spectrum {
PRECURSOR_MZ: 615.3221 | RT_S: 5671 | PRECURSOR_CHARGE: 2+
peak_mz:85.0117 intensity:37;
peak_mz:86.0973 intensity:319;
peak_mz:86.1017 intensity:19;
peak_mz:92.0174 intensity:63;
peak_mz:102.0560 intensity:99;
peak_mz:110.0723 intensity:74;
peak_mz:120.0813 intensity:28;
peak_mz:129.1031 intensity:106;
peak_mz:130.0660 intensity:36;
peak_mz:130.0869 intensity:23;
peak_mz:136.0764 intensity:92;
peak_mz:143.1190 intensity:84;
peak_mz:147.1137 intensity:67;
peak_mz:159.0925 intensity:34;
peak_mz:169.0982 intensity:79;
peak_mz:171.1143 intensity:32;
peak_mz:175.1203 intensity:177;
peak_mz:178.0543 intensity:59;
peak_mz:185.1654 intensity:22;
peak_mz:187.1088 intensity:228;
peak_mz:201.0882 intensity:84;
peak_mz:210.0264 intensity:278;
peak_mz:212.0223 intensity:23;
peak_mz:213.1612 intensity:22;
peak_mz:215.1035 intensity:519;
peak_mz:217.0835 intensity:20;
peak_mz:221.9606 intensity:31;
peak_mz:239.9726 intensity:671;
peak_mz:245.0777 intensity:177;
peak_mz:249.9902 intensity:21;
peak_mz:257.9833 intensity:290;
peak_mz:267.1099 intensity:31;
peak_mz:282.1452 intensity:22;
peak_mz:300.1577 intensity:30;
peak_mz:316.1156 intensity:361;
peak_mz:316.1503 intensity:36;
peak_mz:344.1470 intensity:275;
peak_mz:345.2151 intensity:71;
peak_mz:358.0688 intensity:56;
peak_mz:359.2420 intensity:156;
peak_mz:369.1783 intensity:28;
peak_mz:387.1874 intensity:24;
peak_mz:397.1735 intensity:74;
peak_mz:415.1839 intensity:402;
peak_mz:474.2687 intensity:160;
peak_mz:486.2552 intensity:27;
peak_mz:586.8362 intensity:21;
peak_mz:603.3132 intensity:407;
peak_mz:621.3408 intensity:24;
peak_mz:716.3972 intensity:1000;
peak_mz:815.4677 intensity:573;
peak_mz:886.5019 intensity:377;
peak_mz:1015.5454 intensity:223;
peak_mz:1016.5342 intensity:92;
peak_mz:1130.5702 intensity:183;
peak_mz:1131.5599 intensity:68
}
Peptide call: VDEAVLEDALR (prob. 0.99)
PTMs: none
Theoretical neutral mass: 1228.6299 Da
Mass error: -0.2 ppm
Share of listed intensity explained: 71%
Backbone bonds with an ion: 9 of 10
Measured neutral mass: 1228.630 Da
Residues the ladder does not order: A9-L10
Assigned peaks:
- immonium L/I, 86.0973
- immonium E, 102.0560
- internal-AV-CO, 143.1190
- internal-AV, 171.1143
- y1, 175.1203
- internal-VL-CO, 185.1654
- a2, 187.1088
- internal-EA, 201.0882
- internal-VL, 213.1612
- b2, 215.1035
- internal-DE-CO, 217.0835
- internal-DE, 245.0777
- internal-EAV-H2O, 282.1452
- internal-EAV, 300.1577
- internal-DEA, 316.1156
- a3, 316.1503
- b3, 344.1470
- y3, 359.2420
- a4, 387.1874
- b4-H2O, 397.1735
- b4, 415.1839
- y4, 474.2687
- y5, 603.3132
- y6, 716.3972
- y7, 815.4677
- y8, 886.5019
- y9, 1015.5454
- y10, 1130.5702

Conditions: Proteins were proteolysed with trypsin. Which instrument? Q Exactive.